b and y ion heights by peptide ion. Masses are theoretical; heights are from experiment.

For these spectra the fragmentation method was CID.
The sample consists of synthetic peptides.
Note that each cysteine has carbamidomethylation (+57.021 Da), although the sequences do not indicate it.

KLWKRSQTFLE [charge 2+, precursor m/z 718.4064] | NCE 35
261.145 3 y_2
428.266 3 b_3
464.280 1 b_7(2+)
514.804 7 b_8(2+)
556.361 3 b_4
588.338 27 b_9(2+)
597.817 14 y_9(2+)
644.880 100 b_10(2+)
654.359 21 y_10(2+)
712.462 2 b_5
799.494 3 b_6
880.452 9 y_7
927.552 6 b_7
1008.547 8 y_8
1028.600 2 b_8
1175.668 2 b_9
1194.627 12 y_9
1307.711 3 y_10

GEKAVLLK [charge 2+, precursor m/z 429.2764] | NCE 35
147.113 27 y_1
187.071 10 b_2
243.140 2 b_5(2+)
260.197 22 y_2
299.682 2 b_6(2+)
315.166 5 b_3
336.244 91 y_6(2+)
356.224 4 b_7(2+)
373.281 26 y_3
386.203 17 b_4
400.766 9 y_7(2+)
472.349 29 y_4
485.272 18 b_5
543.386 100 y_5
598.356 32 b_6
671.481 46 y_6
711.440 54 b_7

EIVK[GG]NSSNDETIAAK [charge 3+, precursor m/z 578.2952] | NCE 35
201.639 5 y_4(2+)
218.150 7 y_2
243.134 13 b_2
289.187 24 y_3
292.674 1 b_4(2+)
316.684 2 y_6(2+)
342.202 6 b_3
349.695 1 b_5(2+)
374.198 5 y_7(2+)
402.271 14 y_4
431.219 32 y_8(2+)
436.727 1 b_7(2+)
474.735 25 y_9(2+)
503.319 28 y_5
518.251 75 y_10(2+)
551.262 6 b_9(2+)
584.340 2 b_4
615.784 2 b_10(2+)
632.361 28 y_6
696.342 100 y_12(2+)
698.383 1 b_5
745.876 76 y_13(2+)
747.388 43 y_7
758.368 2 b_13(2+)
785.415 17 b_6
861.431 66 y_8
872.447 1 b_7
948.463 18 y_9
1035.495 2 y_10

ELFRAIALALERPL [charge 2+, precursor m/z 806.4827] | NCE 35
229.155 2 y_2
243.134 2 b_2
385.256 17 y_3
493.295 3 b_9(2+)
498.316 2 y_9(2+)
514.298 6 y_4
546.303 12 b_4
549.837 6 b_10(2+)
611.885 3 y_11(2+)
617.341 6 b_5
627.382 19 y_5
685.419 12 y_12(2+)
692.409 100 b_12(2+)
698.420 20 y_6
730.425 8 b_6
740.935 19 b_13(2+)
741.961 70 y_13(2+)
801.462 1 b_7
811.504 9 y_7
882.541 31 y_8
914.546 17 b_8
985.583 22 b_9
995.625 20 y_9
1066.662 40 y_10
1098.667 18 b_10
1227.710 37 b_11
1369.831 2 y_12

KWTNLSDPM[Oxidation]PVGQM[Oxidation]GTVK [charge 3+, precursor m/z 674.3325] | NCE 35
466.747 46 y_9(2+)
471.738 6 b_8(2+)
540.265 2 y_10(2+)
545.255 33 b_9(2+)
551.286 2 y_5
588.791 100 y_11(2+)
593.782 2 b_10(2+)
643.356 26 b_5
646.305 9 y_12(2+)
689.821 4 y_13(2+)
730.388 4 b_6
735.856 1 b_13(2+)
736.366 31 y_7
746.363 2 y_14(2+)
803.384 2 y_15(2+)
809.374 2 b_14(2+)
835.434 2 y_8
837.884 1 b_15(2+)
845.415 48 b_7
853.908 1 y_16(2+)
888.408 3 b_16(2+)
932.487 40 y_9
937.942 6 b_17(2+)
1089.503 21 b_9

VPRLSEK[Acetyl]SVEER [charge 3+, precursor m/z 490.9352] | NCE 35
175.119 7 y_1
197.128 1 b_2
217.106 6 y_3(2+)
233.660 15 b_4(2+)
266.640 6 y_4(2+)
277.176 2 b_5(2+)
304.162 25 y_2
310.156 6 y_5(2+)
341.698 6 b_6(2+)
353.230 3 b_3
395.209 24 y_6(2+)
426.751 70 b_7(2+)
433.204 82 y_3
459.730 10 y_7(2+)
466.314 7 b_4
470.267 51 b_8(2+)
503.246 3 y_8(2+)
519.801 19 b_9(2+)
532.273 48 y_4
553.346 9 b_5
559.788 3 y_9(2+)
584.322 27 b_10(2+)
619.305 100 y_5
637.839 19 y_10(2+)
648.843 7 b_11(2+)
682.388 20 b_6
686.365 61 y_11(2+)
789.410 8 y_6
852.494 11 b_7
939.526 6 b_8

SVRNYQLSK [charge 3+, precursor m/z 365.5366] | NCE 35
147.113 3 y_1
187.108 10 b_2
229.130 3 b_4(2+)
234.145 8 y_2
238.147 3 y_4(2+)
310.661 16 b_5(2+)
319.679 16 y_5(2+)
347.229 49 y_3
374.690 20 b_6(2+)
431.233 5 b_7(2+)
454.751 100 y_7(2+)
457.252 9 b_4
475.287 16 y_4
504.285 3 y_8(2+)
620.315 4 b_5
748.374 2 b_6

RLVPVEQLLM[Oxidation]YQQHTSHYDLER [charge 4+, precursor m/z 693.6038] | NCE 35
233.660 2 b_4(2+)
270.192 2 b_2
283.195 2 b_5(2+)
340.830 5 y_8(3+)
347.716 9 b_6(2+)
369.261 24 b_3
411.745 7 b_7(2+)
416.701 4 y_6(2+)
417.246 13 y_3
460.217 2 y_7(2+)
466.314 3 b_4
468.287 20 b_8(2+)
471.888 2 y_11(3+)
510.741 5 y_8(2+)
524.829 8 b_9(2+)
526.243 6 y_12(3+)
532.273 6 y_4
565.382 31 b_5
575.255 10 y_13(3+)
579.270 9 y_9(2+)
584.647 5 b_14(3+)
598.347 11 b_10(2+)
612.949 32 y_14(3+)
618.329 8 b_15(3+)
643.300 9 y_10(2+)
647.340 3 b_16(3+)
650.644 18 y_15(3+)
679.879 17 b_11(2+)
707.329 6 y_11(2+)
736.344 3 y_17(3+)
743.908 3 b_12(2+)
747.381 7 b_18(3+)
769.367 2 y_18(3+)
785.723 7 b_19(3+)
788.861 61 y_12(2+)
801.718 10 y_19(3+)
807.937 2 b_13(2+)
822.483 48 b_7
823.418 25 b_20(3+)
832.395 7 y_6
834.741 4 y_20(3+)
862.378 100 y_13(2+)
866.432 10 b_21(3+)
872.436 5 y_21(3+)
876.467 6 b_14(2+)
918.920 55 y_14(2+)
919.427 79 y_7
926.991 9 b_15(2+)
935.567 27 b_8
970.507 3 b_16(2+)
975.462 32 y_15(2+)
1020.474 4 y_8
1039.492 11 y_16(2+)
1048.651 4 b_9
1104.013 3 y_17(2+)
1153.547 1 y_18(2+)
1157.533 3 y_9
1195.687 2 b_10
1202.073 1 y_19(2+)